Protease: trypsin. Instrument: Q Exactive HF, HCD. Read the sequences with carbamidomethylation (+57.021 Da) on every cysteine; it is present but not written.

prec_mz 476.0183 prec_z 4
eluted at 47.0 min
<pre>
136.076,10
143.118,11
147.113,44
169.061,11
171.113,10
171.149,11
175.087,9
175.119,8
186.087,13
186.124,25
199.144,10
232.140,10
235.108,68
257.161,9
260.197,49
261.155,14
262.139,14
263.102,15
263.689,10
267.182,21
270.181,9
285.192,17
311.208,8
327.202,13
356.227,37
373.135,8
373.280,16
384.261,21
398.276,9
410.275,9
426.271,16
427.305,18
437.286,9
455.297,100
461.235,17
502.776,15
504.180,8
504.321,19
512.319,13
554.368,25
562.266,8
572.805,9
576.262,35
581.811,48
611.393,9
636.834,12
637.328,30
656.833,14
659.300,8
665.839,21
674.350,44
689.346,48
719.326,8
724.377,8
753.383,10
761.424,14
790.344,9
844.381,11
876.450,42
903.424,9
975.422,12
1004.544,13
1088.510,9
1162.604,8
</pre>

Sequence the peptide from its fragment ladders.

The precursor at m/z 476.0183, charge 4+, has a neutral mass of 1900.044 Da.

Beginning at water plus a proton (19.018), read the y ions from the C-terminus:
y1 147.113: +128.095 = K
y2 260.197: +113.084 = L/I
y3 373.280: +113.083 = L/I
y4 504.321: +131.041 = M
y6 761.424: +257.103 = a gap that fits A + W, or C(+57.02) + P, or E + Q (order open)
y7 876.450: +115.026 = D
y8 1004.544: +128.094 = K
y10 1162.604: +158.060 = a gap that fits A + S, or G + T (order open)
Difference between MH+ and the last y ion: 738.45 = a gap, not read here

b ladder, read from the N-terminal end, beginning with a proton (1.007):
b2 186.124: +185.117 = a gap that fits G + K (order open)
b3 285.192: +99.068 = V
b4 384.261: +99.069 = V
b5 455.297: +71.036 = A
b6 554.368: +99.071 = V
b7 611.393: +57.025 = G

The complement of y 1162.604 lies 128.06 from b 611.393: Q

These steps get as far as <gap 185.117>VVAVGQ<gap 158.060>KD<gap 257.103>MLLK, leaving the gaps open. L is written for L/I.

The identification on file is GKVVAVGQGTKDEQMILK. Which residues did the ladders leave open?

The gap of 185.117 is GK, calculated 185.116.
The gap of 158.060 is GT, calculated 158.069.
The gap of 257.103 is EQ, calculated 257.101.
Peptide mass: 1900.045 Da (calculated).

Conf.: 0.99
Ions assigned: 455.297 (b5) | 260.197 (y2) | 581.811 (y10^2) | 674.350 (y12^2) | 147.113 (y1) | 876.450 (y7) | 637.328 (y11-NH3^2) | 186.124 (b2) | 554.368 (b6) | 267.182 (b3-H2O) | 665.839 (y12-NH3^2) | 384.261 (b4) | 504.321 (y4) | 427.305 (a5) | 285.192 (b3) | 373.280 (y3) | 502.776 (y8^2) | 761.424 (y6) | 186.087 (int(GQ)) | 1004.544 (y8) | 327.202 (int(VAVG)) | 636.834 (y11-H2O^2) | 171.149 (int(VV-CO)) | 143.118 (int(VA-CO)) | 171.113 (int(VA)) | 199.144 (int(VV)) | 270.181 (int(VVA)) | 572.805 (y10-H2O^2) | 398.276 (int(KVVA)) | 437.286 (b5-H2O) | 611.393 (b7) | 373.135 (int(DEQ)) | 504.180 (int(DEQM)) | 1162.604 (y10)